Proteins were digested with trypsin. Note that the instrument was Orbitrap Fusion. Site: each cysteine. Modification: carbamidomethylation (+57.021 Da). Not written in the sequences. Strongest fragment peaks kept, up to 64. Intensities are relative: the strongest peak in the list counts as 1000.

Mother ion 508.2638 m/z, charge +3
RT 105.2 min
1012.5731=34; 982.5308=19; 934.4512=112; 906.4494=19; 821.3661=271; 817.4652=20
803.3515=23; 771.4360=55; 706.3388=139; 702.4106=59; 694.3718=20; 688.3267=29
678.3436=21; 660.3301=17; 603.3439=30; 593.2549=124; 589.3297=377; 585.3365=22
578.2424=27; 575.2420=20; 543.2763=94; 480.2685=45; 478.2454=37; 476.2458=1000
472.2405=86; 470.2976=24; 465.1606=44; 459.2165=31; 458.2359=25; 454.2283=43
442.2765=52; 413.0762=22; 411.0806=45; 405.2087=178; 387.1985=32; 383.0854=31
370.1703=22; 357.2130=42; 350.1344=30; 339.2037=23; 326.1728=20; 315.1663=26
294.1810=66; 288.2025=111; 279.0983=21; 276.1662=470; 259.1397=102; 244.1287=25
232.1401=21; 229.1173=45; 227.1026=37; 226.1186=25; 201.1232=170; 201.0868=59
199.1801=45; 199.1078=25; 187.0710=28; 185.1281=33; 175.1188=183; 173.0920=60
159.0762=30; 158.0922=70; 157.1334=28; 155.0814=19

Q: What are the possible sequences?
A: DLKDAYDLIAETR [99%]

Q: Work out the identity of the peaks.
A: internal IA-CO at 157.13, y1-NH3+ at 158.09, internal DA-CO at 159.08, internal AE-CO at 173.09, y1+ at 175.12, internal IA at 185.13, internal DA at 187.07, internal AE at 201.09, a2+ at 201.12, b2+ at 229.12, internal KD at 244.13, y2-NH3+ at 259.14, y2+ at 276.17, internal YD at 279.10, internal KDA at 315.17, b3-H2O+ at 339.20, internal DAY at 350.13, b3+ at 357.21, y3-H2O+ at 387.20, y3+ at 405.21, b4-H2O+ at 454.23, y4-H2O+ at 458.24, y4-NH3+ at 459.22, internal DAYD at 465.16, b4+ at 472.24, y4+ at 476.25, b5+ at 543.28, y5+ at 589.33, a6+ at 678.34, b6-H2O+ at 688.33, y6+ at 702.41, b6+ at 706.34, b7-H2O+ at 803.35, b7+ at 821.37, a8+ at 906.45, b8+ at 934.45

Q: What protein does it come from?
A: Nucleotidyltransferase/CBS/cyclic nucleotide-binding domain protein (SPO1809, Q5LSF9, Ruegeria pomeroyi), residues 542 to 554.

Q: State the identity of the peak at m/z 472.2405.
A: m/z 472.2405 is labelled b4+, which refers to the first 4 residues (DLKD), charge 1+.